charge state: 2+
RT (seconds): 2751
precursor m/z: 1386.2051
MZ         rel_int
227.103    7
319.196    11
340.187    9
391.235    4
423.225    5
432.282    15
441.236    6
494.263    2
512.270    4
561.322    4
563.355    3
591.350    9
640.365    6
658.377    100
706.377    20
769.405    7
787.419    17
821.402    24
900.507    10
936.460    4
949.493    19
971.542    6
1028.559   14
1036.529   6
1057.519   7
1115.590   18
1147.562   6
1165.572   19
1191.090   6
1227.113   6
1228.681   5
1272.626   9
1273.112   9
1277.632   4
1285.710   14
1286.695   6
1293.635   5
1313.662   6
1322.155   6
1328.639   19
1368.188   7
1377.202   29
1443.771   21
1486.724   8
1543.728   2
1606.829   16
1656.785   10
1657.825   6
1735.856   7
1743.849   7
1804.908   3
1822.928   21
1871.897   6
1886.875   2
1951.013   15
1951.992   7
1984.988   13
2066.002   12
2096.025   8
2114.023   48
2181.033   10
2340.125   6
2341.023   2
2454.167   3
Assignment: KVYSLDDKSEYGTGLSGALEPELTAK [99%]
Modified residues: none
Formula: C122H195N29O44
Precursor error: +1.6 ppm
Intensity explained: 91%
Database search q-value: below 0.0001
From protein: Branched-chain amino acid ABC transporter (FRAAL0725, Q0RSR2)
Protein's organism: Frankia alni
Order not shown by the fragments: G12-T13, A25-K26
Peak assignments:
m/z 227.103: EP internal
m/z 319.196: y3
m/z 340.187: LEP internal
m/z 391.235: b3
m/z 432.282: y4
m/z 441.236: PELT internal
m/z 512.270: PELTA internal
m/z 561.322: y5
m/z 563.355: a5
m/z 591.350: b5
m/z 640.365: y6-H2O
m/z 658.377: y6
m/z 706.377: b6
m/z 769.405: y7-H2O
m/z 787.419: y7
m/z 821.402: b7
m/z 900.507: y8
m/z 936.460: b18^2
m/z 949.493: b8
m/z 971.542: y9
m/z 1028.559: y10
m/z 1036.529: b9
m/z 1057.519: b20^2
m/z 1115.590: y11
m/z 1147.562: y22^2
m/z 1165.572: b10
m/z 1191.090: y23^2
m/z 1227.113: b23^2
m/z 1228.681: y12
m/z 1272.626: y24^2
m/z 1277.632: b24^2
m/z 1285.710: y13
m/z 1313.662: y25-NH3^2
m/z 1322.155: y25^2
m/z 1328.639: b11
m/z 1377.202: p-H2O^2
m/z 1443.771: y15
m/z 1486.724: b13
m/z 1543.728: b14
m/z 1606.829: y16
m/z 1735.856: y17
m/z 1743.849: b16
m/z 1804.908: y18-H2O
m/z 1822.928: y18
m/z 1871.897: b18
m/z 1951.013: y19
m/z 1984.988: b19
m/z 2066.002: y20
m/z 2096.025: b20-H2O
m/z 2114.023: b20
m/z 2181.033: y21
m/z 2340.125: b22

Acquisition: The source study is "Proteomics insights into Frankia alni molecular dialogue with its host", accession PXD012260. The origin of the sample is Frankia alni ACN14a. Conditions of this sample: strain: ACN14a. The protease used was trypsin. Analysis was carried out on Q Exactive.